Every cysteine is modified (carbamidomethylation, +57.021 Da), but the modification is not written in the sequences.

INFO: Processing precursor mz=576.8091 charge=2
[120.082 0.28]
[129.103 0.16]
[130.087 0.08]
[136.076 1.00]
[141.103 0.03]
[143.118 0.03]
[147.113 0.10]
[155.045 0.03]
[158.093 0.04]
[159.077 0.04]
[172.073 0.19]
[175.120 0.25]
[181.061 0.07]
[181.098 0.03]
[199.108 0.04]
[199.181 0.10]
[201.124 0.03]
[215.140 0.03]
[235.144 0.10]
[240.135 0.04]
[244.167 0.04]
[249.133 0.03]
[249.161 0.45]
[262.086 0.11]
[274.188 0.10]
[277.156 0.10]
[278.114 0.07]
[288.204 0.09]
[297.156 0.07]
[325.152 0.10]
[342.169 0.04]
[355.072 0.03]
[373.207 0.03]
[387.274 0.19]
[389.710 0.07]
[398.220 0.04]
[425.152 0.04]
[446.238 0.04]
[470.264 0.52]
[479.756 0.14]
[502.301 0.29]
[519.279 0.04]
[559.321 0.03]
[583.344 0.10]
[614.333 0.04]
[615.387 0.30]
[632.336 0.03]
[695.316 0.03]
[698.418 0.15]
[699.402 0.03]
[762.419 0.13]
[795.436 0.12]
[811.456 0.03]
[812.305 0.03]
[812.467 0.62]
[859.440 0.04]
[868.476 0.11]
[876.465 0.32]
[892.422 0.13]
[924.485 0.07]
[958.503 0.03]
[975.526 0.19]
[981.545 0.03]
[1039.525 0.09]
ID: IYNM(ox)IDVLR
Estimated confidence: confident, 99%
Other possibilities: none in contention
Mods: oxidation on M4
Share of listed intensity explained: 56%
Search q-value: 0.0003
Residues whose order the peaks leave open: none
Fragment matches: 136.076 -> imm. Y; 158.093 -> y1-NH3; 175.120 -> y1; 249.161 -> a2; 262.086 -> internal-NM(ox); 277.156 -> b2; 278.114 -> internal-YN; 288.204 -> y2; 387.274 -> y3; 425.152 -> internal-YNM(ox); 502.301 -> y4; 615.387 -> y5; 698.418 -> y6-CH4SO; 762.419 -> y6; 812.467 -> y7-CH4SO; 859.440 -> y7-NH3; 876.465 -> y7; 975.526 -> y8-CH4SO; 1039.525 -> y8

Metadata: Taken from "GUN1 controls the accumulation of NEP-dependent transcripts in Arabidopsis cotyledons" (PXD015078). Derived from Arabidopsis thaliana. Recorded for this sample: strain: Col-0; genotype: wild type; material: seedlings (cotyledons); treatment: none (no lincomycin); time: 6 days after sowing; extract: soluble protein fraction. Digestion: trypsin. The mass spectrometer was Q Exactive.